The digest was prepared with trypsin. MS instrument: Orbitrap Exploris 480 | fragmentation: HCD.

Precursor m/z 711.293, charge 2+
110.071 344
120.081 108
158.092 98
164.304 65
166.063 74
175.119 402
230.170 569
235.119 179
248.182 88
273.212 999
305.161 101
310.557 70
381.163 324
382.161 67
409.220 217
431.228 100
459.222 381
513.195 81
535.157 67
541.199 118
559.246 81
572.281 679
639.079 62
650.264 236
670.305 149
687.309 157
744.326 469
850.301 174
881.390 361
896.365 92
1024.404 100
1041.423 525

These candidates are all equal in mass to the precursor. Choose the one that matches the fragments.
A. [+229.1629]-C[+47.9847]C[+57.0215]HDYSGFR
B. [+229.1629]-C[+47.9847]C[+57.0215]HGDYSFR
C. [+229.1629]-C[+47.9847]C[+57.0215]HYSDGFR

B = [+229.1629]-C[+47.9847]C[+57.0215]HGDYSFR.

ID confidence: 90%
Ion assignments: 110.071 is H immonium; 120.081 is F immonium; 158.092 is y1-NH3+; 175.119 is y1+; 230.170 is cleaved tag; 305.161 is y2-NH3+; 381.163 is b1+; 409.220 is y3+; 513.195 is a2+; 541.199 is b2+; 572.281 is y4+; 650.264 is a3+; 687.309 is y5+; 744.326 is y6+; 850.301 is b5+; 881.390 is y7+; 1024.404 is y8-NH3+; 1041.423 is y8+